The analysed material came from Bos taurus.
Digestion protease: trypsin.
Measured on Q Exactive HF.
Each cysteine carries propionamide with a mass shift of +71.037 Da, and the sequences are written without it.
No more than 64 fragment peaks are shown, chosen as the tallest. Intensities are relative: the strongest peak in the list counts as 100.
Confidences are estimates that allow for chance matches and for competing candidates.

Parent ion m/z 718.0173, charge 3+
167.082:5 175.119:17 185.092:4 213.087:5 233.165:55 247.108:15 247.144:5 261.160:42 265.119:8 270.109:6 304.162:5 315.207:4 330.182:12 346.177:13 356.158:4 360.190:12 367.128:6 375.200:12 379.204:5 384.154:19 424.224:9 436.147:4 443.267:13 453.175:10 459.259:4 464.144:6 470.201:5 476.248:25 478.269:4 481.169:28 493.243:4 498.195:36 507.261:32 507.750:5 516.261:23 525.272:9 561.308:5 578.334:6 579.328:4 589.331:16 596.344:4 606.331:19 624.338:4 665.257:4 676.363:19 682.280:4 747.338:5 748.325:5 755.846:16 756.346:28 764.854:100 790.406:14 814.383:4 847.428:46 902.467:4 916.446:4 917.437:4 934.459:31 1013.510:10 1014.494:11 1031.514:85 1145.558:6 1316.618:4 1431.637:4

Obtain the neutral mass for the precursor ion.
The value is 2151.030 Da, the product of (m/z − 1.00728) and 3.

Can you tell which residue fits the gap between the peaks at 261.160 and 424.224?
Spacing 163.064 -> tyrosine (Y), residue mass 163.063.

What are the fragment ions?
y1 +R 175.12 | y2 +E 304.16 | y3 +A 375.20 | y4 +T 476.25 | y5 +L 589.33 | y6 +S 676.36 | y7 +N 790.41 | y8 +G 847.43 | y9 +S 934.46 | y10 +P 1031.51 | y10²⁺ 516.26 | y11 +N 1145.56 | y13 +GN 1316.62 | y14 +N[+0.9840] 1431.64 | y15²⁺ +P 764.85 | y16²⁺ +V 814.38 | b2 +FL 261.16 | b3 +Y 424.22 | b4 +T 525.27 | b5 +V 624.34 | y9-H2O 916.45 | y9-NH3 917.44 | y10-H2O 1013.51 | y10-NH3 1014.49 | y10-NH3²⁺ 507.75 | y15-H2O²⁺ 755.85 | y15-NH3²⁺ 756.35 | b4-H2O 507.26 | b5-H2O 606.33 | a2 233.17 | a5 596.34 | int. PS-H2O 167.08 | int. PS 185.09 | int. PN[+0.9840] 213.09 | int. YT-H2O 247.11 | int. YT 265.12 | int. PN[+0.9840]G 270.11 | int. NPSG 356.16 | int. PN[+0.9840]GN 384.15 | int. PN[+0.9840]GNN 498.20

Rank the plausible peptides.
FLYTVPN[+0.9840]GNNPSGNSLTAER, probable

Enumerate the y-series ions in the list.
y1, y2, y3, y4, y5, y6, y7, y8, y9, y10, y11, y13, y14, y15 and y16.

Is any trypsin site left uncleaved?
Missed sites: 0.

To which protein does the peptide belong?
Kynurenine/alpha-aminoadipate aminotransferase, mitochondrial (AADAT, Q5E9N4), residues 193 to 212.

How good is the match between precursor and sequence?
The mass error is +3.2 ppm, as the calculated m/z is 718.0150.